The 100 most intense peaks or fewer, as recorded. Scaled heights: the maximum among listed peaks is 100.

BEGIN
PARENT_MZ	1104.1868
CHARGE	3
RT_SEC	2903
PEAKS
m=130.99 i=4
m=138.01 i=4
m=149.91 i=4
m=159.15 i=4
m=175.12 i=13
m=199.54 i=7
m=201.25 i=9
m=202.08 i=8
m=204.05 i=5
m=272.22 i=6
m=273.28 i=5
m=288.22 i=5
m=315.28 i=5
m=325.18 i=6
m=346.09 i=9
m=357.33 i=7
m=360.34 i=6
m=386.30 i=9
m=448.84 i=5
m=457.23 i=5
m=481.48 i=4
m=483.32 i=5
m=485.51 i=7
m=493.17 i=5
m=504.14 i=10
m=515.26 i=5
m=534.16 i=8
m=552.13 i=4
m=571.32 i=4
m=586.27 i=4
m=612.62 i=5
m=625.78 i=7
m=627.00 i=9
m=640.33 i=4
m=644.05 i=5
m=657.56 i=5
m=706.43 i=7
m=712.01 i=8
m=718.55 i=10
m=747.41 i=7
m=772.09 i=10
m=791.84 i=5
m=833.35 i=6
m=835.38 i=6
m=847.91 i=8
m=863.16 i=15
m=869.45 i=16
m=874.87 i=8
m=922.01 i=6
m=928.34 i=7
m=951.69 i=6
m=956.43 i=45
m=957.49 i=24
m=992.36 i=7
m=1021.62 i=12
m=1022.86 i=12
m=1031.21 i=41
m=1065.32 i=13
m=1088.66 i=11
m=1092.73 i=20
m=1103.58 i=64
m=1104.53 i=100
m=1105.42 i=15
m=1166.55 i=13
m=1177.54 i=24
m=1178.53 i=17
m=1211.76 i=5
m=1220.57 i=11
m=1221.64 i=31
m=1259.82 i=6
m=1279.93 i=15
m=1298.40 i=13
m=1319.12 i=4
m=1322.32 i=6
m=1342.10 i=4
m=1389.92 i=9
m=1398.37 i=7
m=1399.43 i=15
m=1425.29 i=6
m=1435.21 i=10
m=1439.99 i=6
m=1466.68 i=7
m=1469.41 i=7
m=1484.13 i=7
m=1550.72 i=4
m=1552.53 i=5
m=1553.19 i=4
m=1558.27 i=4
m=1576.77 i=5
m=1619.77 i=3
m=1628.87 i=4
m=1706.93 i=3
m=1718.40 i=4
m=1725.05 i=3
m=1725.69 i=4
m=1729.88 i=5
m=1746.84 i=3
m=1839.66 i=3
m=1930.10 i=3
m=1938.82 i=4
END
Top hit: ASNLENSTYDLYTIPKDADSQN(deam)PDAPEGKR, moderate, 65%; or ASNLENSTYDLYTIPKDADSQ(deam)NPDAPEGKR, very weak, 20%; or something else, very weak, 15%
The fragments leave the site open.
Protein's organism: Homo sapiens; Precursor neutral mass: 3309.539 Da
Peak identities for the leading candidate:
130.99: a2
159.15: b2
175.12: y1
360.34: y3
386.30: b4
515.26: b5
586.27: y5
640.33: y6-NH3
657.56: y6
863.16: y16 2+
869.45: y8
1166.55: y21 2+
1221.64: b22 2+
1298.40: y23 2+
1342.10: y24 2+
1576.77: y28 2+
1628.87: y15
1725.69: y16

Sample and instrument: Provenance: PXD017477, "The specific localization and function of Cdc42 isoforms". Organism of origin: Homo sapiens. The sample: strain: HEK; material: cell lysate; extract: GFP-Trap immunoprecipitation, on-bead trypsin/LysC digest; time: 2 days after transfection. Protease for the digest: trypsin. Instrument: Orbitrap Fusion; fragmentation: HCD. MS2 resolution: low (0.5 m/z tolerance).